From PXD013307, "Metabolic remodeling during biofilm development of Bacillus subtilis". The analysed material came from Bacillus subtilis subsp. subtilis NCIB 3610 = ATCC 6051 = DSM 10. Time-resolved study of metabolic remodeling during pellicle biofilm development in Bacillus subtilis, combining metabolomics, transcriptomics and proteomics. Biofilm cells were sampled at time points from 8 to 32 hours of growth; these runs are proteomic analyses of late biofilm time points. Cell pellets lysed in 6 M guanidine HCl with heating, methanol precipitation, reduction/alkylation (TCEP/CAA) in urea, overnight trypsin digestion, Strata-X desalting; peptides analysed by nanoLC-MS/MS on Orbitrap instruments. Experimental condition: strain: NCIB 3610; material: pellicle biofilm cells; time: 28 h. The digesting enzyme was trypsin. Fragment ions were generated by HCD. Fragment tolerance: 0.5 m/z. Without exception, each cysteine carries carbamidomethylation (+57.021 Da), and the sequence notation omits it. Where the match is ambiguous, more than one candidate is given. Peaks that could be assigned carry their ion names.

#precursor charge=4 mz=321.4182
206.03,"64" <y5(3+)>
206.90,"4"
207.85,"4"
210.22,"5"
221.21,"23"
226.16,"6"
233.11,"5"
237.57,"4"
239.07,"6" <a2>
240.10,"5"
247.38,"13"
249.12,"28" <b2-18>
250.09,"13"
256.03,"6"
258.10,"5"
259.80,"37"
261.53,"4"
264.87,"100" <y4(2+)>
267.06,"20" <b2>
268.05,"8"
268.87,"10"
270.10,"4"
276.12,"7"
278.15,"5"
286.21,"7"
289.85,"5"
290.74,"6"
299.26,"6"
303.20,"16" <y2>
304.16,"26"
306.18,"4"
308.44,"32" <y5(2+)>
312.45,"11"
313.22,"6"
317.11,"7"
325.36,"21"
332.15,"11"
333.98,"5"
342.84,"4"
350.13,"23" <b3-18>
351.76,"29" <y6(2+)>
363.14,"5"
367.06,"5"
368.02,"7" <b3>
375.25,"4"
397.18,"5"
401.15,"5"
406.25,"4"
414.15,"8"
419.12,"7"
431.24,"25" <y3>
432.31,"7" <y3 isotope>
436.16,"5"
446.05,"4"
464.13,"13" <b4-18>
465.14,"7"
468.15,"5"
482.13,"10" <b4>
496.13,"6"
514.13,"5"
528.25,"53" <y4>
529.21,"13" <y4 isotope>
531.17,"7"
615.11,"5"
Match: EHTNVSSPQKR
Match confidence: firm
Chemical formula: C52H87N19O19; Monoisotopic mass: 1281.6426 Da; Error: +0.9 ppm; Intensity explained: 54%; Bond coverage: 8 of 10; From protein: Small ribosomal subunit protein uS12 (rpsL, P21472); Protein's organism: Bacillus subtilis; Precursor neutral mass: 1281.644 Da